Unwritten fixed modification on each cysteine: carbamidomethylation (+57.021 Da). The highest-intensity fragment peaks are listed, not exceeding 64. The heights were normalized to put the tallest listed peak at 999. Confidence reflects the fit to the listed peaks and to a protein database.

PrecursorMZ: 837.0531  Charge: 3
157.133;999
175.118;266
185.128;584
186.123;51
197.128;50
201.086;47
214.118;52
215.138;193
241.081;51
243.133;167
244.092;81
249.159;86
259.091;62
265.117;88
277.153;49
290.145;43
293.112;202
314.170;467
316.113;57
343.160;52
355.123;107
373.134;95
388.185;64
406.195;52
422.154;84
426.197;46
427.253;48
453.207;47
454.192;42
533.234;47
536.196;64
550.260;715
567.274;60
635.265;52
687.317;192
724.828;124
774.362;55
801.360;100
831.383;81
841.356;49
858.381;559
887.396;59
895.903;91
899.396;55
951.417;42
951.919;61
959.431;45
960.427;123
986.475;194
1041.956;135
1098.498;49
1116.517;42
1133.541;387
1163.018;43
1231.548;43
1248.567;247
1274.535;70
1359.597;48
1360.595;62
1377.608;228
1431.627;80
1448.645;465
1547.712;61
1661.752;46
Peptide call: AIELYEENVAEDFKGNHPYDR
Match confidence: 0.99
Modifications: none
Formula: C111H161N29O38
Calculated mass: 2508.1557 Da
Intensity explained: 96%
Protein: Uncharacterized protein (Fjoh_2120, A5FI15)
Peaks accounted for:
ion	m/z
a2	157.133
y1	175.118
b2	185.128
internal KG	186.123
internal AE	201.086
internal NV	214.118
internal IE-CO	215.138
internal EE-H2O	241.081
internal IE	243.133
internal EN	244.092
internal LY-CO	249.159
internal EE	259.091
internal YE-CO	265.117
internal LY	277.153
y2	290.145
internal YE	293.112
b3	314.170
internal AED	316.113
internal ENV	343.160
internal EEN-H2O	355.123
internal EEN	373.134
internal ELY-H2O	388.185
internal ELY	406.195
internal YEE	422.154
b4	427.253
y3	453.207
y4-NH3	533.234
internal YEEN	536.196
y4	550.260
y9++	567.274
y5	687.317
y12++	724.828
y13++	774.362
y6	801.360
y14++	831.383
y7-NH3	841.356
y7	858.381
y15-NH3++	887.396
y15++	895.903
y16-H2O++	951.417
y16-NH3++	951.919
y16++	960.427
y8	986.475
y17++	1041.956
y18++	1098.498
y9-NH3	1116.517
y9	1133.541
y19++	1163.018
y10-NH3	1231.548
y10	1248.567
b12-NH3	1359.597
y11-NH3	1360.595
y11	1377.608
y12-NH3	1431.627
y12	1448.645
y13	1547.712
y14	1661.752

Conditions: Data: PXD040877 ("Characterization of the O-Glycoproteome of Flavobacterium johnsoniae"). The sample under study is from Flavobacterium johnsoniae UW101. Sample details: strain: UW101; material: soluble fraction; extract: SDS-PAGE gel bands, trypsin digest. For digestion, trypsin was used. Note that the instrument was Orbitrap Fusion Lumos.